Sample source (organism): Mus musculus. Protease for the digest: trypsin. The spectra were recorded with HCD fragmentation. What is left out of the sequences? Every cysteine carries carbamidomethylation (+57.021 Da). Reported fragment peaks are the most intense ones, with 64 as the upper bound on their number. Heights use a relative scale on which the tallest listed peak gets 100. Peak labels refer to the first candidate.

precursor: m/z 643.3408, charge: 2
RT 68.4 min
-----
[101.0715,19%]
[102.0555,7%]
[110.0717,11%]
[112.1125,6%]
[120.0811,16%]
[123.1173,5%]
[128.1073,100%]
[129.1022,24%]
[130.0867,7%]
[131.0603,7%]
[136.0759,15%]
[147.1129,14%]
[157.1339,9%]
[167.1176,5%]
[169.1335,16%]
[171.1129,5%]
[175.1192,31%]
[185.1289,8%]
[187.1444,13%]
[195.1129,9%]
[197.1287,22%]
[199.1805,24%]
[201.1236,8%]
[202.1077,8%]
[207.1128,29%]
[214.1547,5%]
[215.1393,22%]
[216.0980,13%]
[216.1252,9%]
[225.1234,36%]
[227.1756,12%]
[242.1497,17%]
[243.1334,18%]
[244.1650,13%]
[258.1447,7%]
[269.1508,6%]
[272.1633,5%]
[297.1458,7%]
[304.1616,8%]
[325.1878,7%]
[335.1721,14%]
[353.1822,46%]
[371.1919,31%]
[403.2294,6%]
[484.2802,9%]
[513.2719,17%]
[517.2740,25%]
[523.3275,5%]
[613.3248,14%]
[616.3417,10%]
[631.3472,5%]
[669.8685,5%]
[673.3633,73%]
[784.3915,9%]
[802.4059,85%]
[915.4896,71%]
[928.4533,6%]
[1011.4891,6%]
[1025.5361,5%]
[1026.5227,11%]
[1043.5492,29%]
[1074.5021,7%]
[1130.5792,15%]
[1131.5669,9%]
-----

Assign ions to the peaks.
mz,ion
175.1192,y1 +R
304.1616,y2 +E
403.2294,y3 +V
517.2740,y4 +N
616.3417,y5 +V
673.3633,y6 +G
802.4059,y7 +E
915.4896,y8 +L
1043.5492,y9 +Q
1130.5792,y10 +S
243.1334,b2 +[Acetyl]-LS
371.1919,b3 +Q
484.2802,b4 +L
613.3248,b5 +E
784.3915,y7-H2O
1025.5361,y9-H2O
1026.5227,y9-NH3
513.2719,y9-H2O++
225.1234,b2-H2O
353.1822,b3-H2O
128.1073,a1
215.1393,a2
214.1547,int QL-CO
216.0980,int SQ
242.1497,int QL
101.0715,Imm-Q
102.0555,Imm-E

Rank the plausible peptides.
[Acetyl]-LSQLEGVNVER (confidence 90%)

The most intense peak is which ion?
Peak m/z 128.1073 -> a1: the first residue (L), charge 1+, minus CO.

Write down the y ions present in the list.
y1, y2, y3, y4, y5, y6, y7, y8, y9 and y10.

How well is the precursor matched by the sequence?
-0.3 ppm, based on a calculated m/z of 643.3410.